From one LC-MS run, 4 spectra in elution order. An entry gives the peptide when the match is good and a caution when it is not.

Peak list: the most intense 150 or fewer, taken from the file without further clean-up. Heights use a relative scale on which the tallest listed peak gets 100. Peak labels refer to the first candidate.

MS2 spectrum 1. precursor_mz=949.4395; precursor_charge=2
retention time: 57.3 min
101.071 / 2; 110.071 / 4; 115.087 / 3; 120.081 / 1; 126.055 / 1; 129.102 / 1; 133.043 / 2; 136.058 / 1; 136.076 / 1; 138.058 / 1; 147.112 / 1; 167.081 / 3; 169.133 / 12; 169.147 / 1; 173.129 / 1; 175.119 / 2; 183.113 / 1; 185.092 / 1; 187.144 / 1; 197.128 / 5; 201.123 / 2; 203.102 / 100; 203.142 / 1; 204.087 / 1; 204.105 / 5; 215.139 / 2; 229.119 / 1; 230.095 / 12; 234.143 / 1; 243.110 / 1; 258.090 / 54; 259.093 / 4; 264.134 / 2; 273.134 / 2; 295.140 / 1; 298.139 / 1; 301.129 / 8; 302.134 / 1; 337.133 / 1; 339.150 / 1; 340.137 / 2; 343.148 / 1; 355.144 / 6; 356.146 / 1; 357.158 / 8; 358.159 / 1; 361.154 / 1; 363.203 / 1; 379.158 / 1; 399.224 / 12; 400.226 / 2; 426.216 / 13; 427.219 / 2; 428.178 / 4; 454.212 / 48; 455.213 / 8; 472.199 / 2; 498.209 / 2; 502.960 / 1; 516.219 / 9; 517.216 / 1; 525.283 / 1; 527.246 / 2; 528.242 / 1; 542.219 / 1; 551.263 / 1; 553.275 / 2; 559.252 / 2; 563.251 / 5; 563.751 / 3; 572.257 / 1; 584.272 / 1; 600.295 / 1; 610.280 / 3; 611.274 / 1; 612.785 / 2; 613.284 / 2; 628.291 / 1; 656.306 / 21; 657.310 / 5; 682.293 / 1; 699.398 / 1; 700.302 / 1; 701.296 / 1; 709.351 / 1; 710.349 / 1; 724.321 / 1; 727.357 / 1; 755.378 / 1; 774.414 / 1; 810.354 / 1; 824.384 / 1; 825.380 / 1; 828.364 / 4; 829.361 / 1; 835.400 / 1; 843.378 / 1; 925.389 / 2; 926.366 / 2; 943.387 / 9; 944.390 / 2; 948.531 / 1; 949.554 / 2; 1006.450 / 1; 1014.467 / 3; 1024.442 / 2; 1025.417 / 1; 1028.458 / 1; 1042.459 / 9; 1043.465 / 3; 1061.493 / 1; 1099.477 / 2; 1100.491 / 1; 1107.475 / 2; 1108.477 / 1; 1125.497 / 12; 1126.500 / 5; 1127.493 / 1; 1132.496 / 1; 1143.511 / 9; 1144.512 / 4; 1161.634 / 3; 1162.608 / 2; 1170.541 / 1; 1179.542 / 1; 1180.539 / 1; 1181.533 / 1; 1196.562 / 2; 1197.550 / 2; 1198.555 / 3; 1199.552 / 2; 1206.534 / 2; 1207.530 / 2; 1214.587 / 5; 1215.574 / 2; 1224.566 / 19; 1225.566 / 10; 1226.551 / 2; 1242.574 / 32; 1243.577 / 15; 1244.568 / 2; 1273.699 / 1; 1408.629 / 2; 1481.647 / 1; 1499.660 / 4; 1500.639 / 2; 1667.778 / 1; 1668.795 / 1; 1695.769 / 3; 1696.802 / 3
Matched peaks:
203.102 → y(2)
258.090 → PC(+57.02) internal
454.212 → VPC(+57.02)P internal
1242.574 → b(11)
656.306 → y(6)
1224.566 → b(11)-18
1243.577 → b(11) iso1
230.095 → PC(+57.02)-28 internal
399.224 → y(4)
1125.497 → b(10)-18
169.133 → VP-28 internal
1225.566 → b(11)-18 iso1
516.219 → b(4)
1143.511 → b(10)
1042.459 → b(9)
943.387 → b(8)
357.158 → VPC(+57.02) internal
301.129 → b(2)
455.213 → VPC(+57.02)P internal iso1
355.144 → PC(+57.02)P internal
1214.587 → a(11)
204.105 → y(2) iso1
657.310 → y(6) iso1
1126.500 → b(10)-18 iso1
197.128 → VP internal
563.251 → b(10)-18^2
259.093 → PC(+57.02) internal iso1
110.071 → imm H
828.364 → b(7)
1499.660 → b(13)
428.178 → PSQD internal
1144.512 → b(10) iso1
1695.769 → b(15)
1043.465 → b(9) iso1
1014.467 → a(9)
563.751 → b(10)-18^2 iso1
613.284 → b(11)-18^2 iso1
612.785 → b(11)-18^2
273.134 → a(2)
527.246 → PSQDV internal
925.389 → b(8)-18
498.209 → b(4)-18
944.390 → b(8) iso1
1024.442 → b(9)-18
559.252 → y(5)
133.043 → imm C(cam)
101.071 → imm Q
201.123 → VT internal
400.226 → y(4) iso1
926.366 → b(8)-17
472.199 → b(8)^2
1667.778 → a(15)
136.076 → imm Y
810.354 → b(7)-18
700.302 → b(6)
185.092 → y(2)-18
572.257 → b(10)^2
1668.795 → a(15) iso1
183.113 → VT-18 internal
358.159 → VPC(+57.02) internal iso1
829.361 → b(7) iso1
628.291 → PSQDVT internal
682.293 → b(6)-18
551.263 → PC(+57.02)PVP internal
302.134 → b(2) iso1
356.146 → PC(+57.02)P internal iso1
1481.647 → b(13)-18
755.378 → y(7)
173.129 → VT-28 internal
379.158 → YTN internal
Possible sequences:
1. HYTNPSQDVTVPC(+57.02)PVPS [0.99]
Molecular formula: C82H124N22O28S
Monoisotopic mass: 1896.8676 Da
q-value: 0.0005
Cleavage: one end was not made by the enzyme

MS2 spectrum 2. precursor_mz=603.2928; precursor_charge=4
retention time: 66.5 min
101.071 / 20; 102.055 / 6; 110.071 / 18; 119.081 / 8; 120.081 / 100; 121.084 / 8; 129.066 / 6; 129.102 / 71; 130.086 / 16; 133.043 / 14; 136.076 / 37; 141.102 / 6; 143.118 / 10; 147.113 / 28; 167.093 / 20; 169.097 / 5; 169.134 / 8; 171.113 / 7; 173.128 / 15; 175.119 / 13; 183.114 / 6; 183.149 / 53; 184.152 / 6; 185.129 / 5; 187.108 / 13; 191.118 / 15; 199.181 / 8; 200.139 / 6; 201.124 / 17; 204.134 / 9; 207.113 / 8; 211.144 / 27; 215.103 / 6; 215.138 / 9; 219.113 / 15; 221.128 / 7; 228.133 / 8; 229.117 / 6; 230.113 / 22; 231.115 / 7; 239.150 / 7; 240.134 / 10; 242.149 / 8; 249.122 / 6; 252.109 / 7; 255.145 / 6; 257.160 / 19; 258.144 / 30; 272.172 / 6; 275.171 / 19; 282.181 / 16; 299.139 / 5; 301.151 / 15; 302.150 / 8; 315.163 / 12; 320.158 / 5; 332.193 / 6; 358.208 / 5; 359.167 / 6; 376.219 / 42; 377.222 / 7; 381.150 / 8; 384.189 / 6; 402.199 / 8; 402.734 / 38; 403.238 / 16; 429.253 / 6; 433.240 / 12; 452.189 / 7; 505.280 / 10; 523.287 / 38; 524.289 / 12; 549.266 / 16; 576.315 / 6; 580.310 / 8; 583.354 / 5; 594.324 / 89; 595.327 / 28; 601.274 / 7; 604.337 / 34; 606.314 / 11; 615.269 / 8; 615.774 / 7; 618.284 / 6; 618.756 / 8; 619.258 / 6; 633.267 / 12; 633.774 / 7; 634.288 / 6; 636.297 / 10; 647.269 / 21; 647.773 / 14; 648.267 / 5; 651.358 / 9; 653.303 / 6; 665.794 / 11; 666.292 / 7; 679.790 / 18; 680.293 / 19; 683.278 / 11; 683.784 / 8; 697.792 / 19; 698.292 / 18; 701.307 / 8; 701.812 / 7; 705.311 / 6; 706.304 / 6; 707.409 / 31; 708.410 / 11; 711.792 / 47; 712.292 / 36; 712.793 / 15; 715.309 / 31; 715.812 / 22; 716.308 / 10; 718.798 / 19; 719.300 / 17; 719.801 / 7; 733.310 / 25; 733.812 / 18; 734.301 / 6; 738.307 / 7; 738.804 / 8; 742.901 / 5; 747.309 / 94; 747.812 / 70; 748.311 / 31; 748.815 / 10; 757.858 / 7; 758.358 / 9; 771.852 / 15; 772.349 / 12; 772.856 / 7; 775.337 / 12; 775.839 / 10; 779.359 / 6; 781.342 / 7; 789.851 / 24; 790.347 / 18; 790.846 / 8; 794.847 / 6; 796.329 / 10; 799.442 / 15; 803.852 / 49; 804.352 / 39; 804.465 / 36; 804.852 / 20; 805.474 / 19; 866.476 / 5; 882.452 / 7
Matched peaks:
120.081 → imm F
747.309 → b(13)^2
594.324 → y(5)
129.102 → y(1)-18
747.812 → b(13)^2 iso1
183.149 → LP-28 internal
803.852 → b(14)^2
711.792 → b(12)^2
376.219 → y(3)
804.352 → b(14)^2 iso1
523.287 → y(4)
402.734 → y(7)^2
712.292 → b(12)^2 iso1
804.465 → y(7)
748.311 → b(13)^2 iso2
707.409 → y(6)
258.144 → y(2)-17
147.113 → y(1)
595.327 → y(5) iso1
211.144 → LP internal
230.113 → TQ internal
647.269 → b(11)^2
804.852 → b(14)^2 iso2
101.071 → imm Q
275.171 → y(2)
257.160 → y(2)-18
805.474 → y(7) iso1
110.071 → imm H
282.181 → ALP internal
403.238 → y(7)^2 iso1
130.086 → y(1)-17
549.266 → b(5)
301.151 → b(3)
219.113 → AF internal
191.118 → AF-28 internal
712.793 → b(12)^2 iso2
647.773 → b(11)^2 iso1
133.043 → imm C(cam)
524.289 → y(4) iso1
708.410 → y(6) iso1
748.815 → b(13)^2 iso3
505.280 → y(4)-18
796.329 → b(7)
636.297 → b(6)
738.804 → b(13)-17^2
121.084 → imm F iso1
302.150 → AFT-18 internal
402.199 → b(4)
381.150 → GH(+57.02)E internal
231.115 → TF-18 internal
738.307 → b(13)-18^2
221.128 → TF-28 internal
377.222 → y(3) iso1
252.109 → GH(+57.02) internal
452.189 → GH(+57.02)EA internal
576.315 → y(5)-18
384.189 → b(4)-18
794.847 → b(14)-18^2
618.284 → b(6)-18
102.055 → imm E
184.152 → LP-28 internal iso1
249.122 → TF internal
320.158 → AFT internal
185.129 → AL internal
169.097 → b(2)-17
358.208 → y(3)-18
Possible sequences:
1. KGDTFSC(+57.02)M(+15.99)VGH(+57.02)EALPLAFTQK [0.65]
2. KGDTFSC(+57.02)M(+15.99)VGHE(+57.02)ALPLAFTQK [0.05]

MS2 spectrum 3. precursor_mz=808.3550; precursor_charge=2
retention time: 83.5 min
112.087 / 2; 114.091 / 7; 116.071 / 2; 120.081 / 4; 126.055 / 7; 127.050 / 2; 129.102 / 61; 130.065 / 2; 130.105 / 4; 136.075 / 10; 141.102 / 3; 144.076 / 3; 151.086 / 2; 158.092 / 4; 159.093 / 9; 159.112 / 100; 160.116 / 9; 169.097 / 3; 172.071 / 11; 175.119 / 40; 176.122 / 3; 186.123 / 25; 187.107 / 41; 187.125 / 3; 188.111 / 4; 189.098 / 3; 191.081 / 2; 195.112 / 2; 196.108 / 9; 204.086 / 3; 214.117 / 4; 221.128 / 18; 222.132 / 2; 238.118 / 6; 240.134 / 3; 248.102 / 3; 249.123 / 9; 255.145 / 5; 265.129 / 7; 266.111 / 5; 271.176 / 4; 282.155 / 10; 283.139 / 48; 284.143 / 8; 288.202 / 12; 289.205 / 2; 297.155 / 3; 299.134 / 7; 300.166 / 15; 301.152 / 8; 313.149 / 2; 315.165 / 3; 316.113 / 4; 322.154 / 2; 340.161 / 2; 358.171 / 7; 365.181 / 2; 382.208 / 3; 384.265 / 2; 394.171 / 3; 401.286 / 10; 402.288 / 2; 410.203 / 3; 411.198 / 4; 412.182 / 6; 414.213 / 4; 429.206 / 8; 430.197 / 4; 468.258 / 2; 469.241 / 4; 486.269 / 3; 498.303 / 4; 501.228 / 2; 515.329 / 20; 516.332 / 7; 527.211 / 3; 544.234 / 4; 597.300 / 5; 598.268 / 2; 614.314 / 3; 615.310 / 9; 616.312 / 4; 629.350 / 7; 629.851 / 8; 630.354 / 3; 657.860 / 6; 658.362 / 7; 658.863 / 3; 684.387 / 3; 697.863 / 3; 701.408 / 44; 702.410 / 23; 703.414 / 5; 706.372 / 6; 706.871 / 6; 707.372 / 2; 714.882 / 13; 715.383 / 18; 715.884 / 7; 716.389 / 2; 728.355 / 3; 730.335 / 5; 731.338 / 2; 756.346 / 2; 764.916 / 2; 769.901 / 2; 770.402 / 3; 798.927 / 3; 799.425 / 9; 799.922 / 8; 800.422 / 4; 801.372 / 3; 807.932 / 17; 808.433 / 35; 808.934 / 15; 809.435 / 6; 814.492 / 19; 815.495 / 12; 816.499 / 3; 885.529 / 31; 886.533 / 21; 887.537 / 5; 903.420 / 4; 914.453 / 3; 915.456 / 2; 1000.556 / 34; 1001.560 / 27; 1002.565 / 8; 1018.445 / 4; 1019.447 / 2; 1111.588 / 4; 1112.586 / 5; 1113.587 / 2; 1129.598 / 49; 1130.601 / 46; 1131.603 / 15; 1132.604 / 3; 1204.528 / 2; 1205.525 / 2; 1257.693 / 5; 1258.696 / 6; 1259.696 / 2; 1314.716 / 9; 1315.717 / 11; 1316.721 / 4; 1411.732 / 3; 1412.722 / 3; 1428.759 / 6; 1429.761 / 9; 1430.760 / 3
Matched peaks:
175.119 → y(1)
221.128 → a(2)
136.075 → imm Y
159.093 → imm W
249.123 → b(2)
412.182 → b(3)
120.081 → imm F
158.092 → y(1)-17
1018.445 → y(6)
903.420 → y(5)
176.122 → y(1) iso1
394.171 → b(3)-18
598.268 → b(4)
1204.528 → y(7)
756.346 → y(4)
1019.447 → y(6) iso1
222.132 → a(2) iso1
112.087 → imm R-17
1205.525 → y(7) iso1
Possible sequences:
1. TFYWDFYTN(+203.08)R [0.35]

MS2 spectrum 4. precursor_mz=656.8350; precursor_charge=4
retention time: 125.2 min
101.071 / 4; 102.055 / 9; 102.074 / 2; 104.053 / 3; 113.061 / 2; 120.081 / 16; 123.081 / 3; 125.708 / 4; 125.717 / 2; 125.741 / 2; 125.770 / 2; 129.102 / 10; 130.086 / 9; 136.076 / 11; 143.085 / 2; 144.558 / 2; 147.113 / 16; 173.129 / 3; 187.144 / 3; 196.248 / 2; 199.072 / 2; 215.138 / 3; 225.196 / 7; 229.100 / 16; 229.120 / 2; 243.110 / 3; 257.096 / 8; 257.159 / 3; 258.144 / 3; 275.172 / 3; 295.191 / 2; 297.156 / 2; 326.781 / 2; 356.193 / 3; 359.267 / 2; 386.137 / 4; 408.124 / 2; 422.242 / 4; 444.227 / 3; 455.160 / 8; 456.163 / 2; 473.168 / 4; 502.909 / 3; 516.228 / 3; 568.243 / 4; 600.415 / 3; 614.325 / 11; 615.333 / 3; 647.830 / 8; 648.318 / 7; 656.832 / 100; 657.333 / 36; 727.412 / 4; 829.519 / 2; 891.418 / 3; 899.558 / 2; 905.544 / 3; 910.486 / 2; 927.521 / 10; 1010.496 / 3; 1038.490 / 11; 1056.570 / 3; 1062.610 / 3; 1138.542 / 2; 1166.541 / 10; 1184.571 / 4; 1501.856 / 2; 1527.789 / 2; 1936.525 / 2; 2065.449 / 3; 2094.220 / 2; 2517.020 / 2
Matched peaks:
120.081 → imm F
147.113 → y(1)
136.076 → imm Y
129.102 → y(1)-18
130.086 → y(1)-17
102.055 → imm E
101.071 → imm Q
356.193 → b(3)
104.053 → imm M
243.110 → b(2)
600.415 → y(5)
1062.610 → y(9)
516.228 → b(4)
359.267 → y(3)
899.558 → y(8)
Possible sequences:
1. NQLC(+57.02)PVIEASFNGMYADLLQLVK isolated at M+1 [0.65]
2. NQLC(+57.02)PVIEASFN(+0.98)GMYADLLQLVK [0.25]

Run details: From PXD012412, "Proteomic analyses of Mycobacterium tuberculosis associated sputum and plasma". Species in the dataset: Mycobacterium tuberculosis and Homo sapiens. Recorded for this sample: extract: FASP tryptic digest. Digested with trypsin. Fragmentation: HCD; instrument: Q Exactive.